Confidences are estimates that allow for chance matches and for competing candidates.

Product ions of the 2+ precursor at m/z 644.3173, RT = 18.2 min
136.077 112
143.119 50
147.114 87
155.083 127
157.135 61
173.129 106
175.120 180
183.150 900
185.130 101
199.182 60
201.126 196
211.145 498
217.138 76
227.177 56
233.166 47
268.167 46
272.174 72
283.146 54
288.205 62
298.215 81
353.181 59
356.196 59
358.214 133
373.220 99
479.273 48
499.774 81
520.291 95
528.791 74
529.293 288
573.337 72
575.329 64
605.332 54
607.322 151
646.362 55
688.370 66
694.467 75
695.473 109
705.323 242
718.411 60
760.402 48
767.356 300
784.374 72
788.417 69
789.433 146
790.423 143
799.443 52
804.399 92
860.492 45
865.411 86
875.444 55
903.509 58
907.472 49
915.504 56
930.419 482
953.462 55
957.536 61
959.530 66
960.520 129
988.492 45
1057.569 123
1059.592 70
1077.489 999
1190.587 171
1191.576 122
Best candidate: PIFYC(+57.02)SFPTR - near certain, 99%
Mods: carbamidomethylation on C5 | Elemental formula: C61H86N14O15S | Calculated monoisotopic mass: 1286.6118 Da | Matched intensity: 47% | Backbone bonds with an ion: 7 of 9 | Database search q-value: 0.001 | Protein: E3 ubiquitin-protein ligase TRIM56 (TRIM56, Q9BRZ2) | Species: Homo sapiens | Measured neutral mass: 1286.620 Da | Order not shown by the fragments: P1-I2, P8-T9
Labelled peaks: 175.120 y1 +R, 373.220 y3 +PT, 520.291 y4 +F, 607.322 y5 +S, 767.356 y6 +C(+57.02), 930.419 y7 +Y, 1077.489 y8 +F, 211.145 b2 +PI, 358.214 b3 +F, 356.196 y3-NH3, 183.150 a2, 136.077 imm(Y)

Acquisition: The analysed material came from Homo sapiens. Sample details: strain: MDA-MB-231; material: cells; genotype: stable expression of Flag-UFL1; treatment: MG132; anti-Flag pull-down of Flag-UFL1; time: 6 h MG132; extract: anti-Flag immunoprecipitate, in-gel tryptic digest. For digestion, trypsin was used. Peptides were fragmented with HCD and the spectra were recorded on Q Exactive.